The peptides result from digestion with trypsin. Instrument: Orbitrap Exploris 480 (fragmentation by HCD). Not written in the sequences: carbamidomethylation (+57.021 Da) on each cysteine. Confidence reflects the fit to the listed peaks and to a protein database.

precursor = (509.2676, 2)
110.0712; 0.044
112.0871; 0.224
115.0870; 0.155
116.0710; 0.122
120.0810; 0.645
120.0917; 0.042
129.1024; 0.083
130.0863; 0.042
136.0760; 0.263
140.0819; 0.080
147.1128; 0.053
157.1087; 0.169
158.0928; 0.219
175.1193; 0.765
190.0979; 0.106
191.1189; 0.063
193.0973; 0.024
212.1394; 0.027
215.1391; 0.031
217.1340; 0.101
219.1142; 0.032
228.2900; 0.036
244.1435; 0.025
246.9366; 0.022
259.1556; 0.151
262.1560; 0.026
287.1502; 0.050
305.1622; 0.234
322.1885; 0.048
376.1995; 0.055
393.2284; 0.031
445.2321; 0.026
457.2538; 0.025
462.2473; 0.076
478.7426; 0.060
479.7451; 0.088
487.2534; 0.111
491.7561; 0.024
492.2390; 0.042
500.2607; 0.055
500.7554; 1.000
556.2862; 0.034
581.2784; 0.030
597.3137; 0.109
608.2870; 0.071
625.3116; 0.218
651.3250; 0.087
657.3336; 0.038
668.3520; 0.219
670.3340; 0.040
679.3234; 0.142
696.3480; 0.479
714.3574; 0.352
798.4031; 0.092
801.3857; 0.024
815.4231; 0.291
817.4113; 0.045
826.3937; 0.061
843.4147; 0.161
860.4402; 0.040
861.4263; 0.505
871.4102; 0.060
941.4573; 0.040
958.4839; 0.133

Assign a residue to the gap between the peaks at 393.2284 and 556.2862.
The peaks are 163.0578 apart, matching tyrosine (Y) with residue mass 163.0633.

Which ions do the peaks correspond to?
y_1 = 175.1193, y_2 = 322.1885, y_3 = 393.2284, y_4 = 556.2862, y_5 = 657.3336, y_6 = 714.3574, y_7 = 861.4263, b_4 = 462.2473, b_5 = 625.3116, b_6 = 696.3480, b_7 = 843.4147, y_1-H2O = 157.1087, y_1-NH3 = 158.0928, y_2-NH3 = 305.1622, y_3-NH3 = 376.1995, b_2-NH3 = 287.1502, b_5-NH3 = 608.2870, b_6-NH3 = 679.3234, b_7-NH3 = 826.3937, a_5 = 597.3137, a_6 = 668.3520, a_7 = 815.4231, precursor-H2O²⁺ = 500.2607, precursor-NH3²⁺ = 500.7554, int. AF-CO = 191.1189, int. AF = 219.1142, Imm-R-NH3 = 112.0871, Imm-F = 120.0810, Imm-Y = 136.0760

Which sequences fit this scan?
1) RFGTYAFR, 99%

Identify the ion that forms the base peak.
That peak, m/z 500.7554, is precursor-NH3²⁺: the whole peptide after loss of ammonia.